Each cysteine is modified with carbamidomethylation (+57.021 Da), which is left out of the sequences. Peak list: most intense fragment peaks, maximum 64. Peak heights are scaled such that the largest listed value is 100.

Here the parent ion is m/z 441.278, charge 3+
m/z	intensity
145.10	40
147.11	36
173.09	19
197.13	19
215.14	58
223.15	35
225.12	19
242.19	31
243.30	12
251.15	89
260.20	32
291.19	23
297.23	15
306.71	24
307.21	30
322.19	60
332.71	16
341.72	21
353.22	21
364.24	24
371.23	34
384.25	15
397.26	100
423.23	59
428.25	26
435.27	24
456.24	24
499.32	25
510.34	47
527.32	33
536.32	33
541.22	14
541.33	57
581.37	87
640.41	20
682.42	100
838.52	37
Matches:
* LKELGVTAIHIK 0.99
Mods: none
Formula: C61H108N16O16
Intensity explained: 75%
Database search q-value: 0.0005
Observed mass: 1320.812 Da
Stretches of unproven order: L1-K2
What each peak is: 147.11 -> y1+; 260.20 -> y2+; 397.26 -> y3+; 510.34 -> y4+; 581.37 -> y5+; 291.19 -> y5++; 682.42 -> y6+; 341.72 -> y6++; 838.52 -> y8+; 242.19 -> b2+; 371.23 -> b3+; 541.33 -> b5+; 640.41 -> b6+; 353.22 -> b3-H2O+; 145.10 -> internal TA-CO; 173.09 -> internal TA; 223.15 -> internal IH-CO; 251.15 -> internal IH; 322.19 -> internal AIH; 364.24 -> internal IHI; 423.23 -> internal TAIH; 428.25 -> internal KELG; 435.27 -> internal AIHI

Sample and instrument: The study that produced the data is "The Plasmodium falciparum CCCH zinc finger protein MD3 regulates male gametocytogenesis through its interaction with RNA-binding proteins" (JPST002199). BioID proximity labelling in gametocytes, streptavidin enrichment of biotinylated proteins, then LC-MS/MS proteomics. Experimental condition: organism: Plasmodium falciparum. enzyme=trypsin. The peptide ions were fragmented by HCD.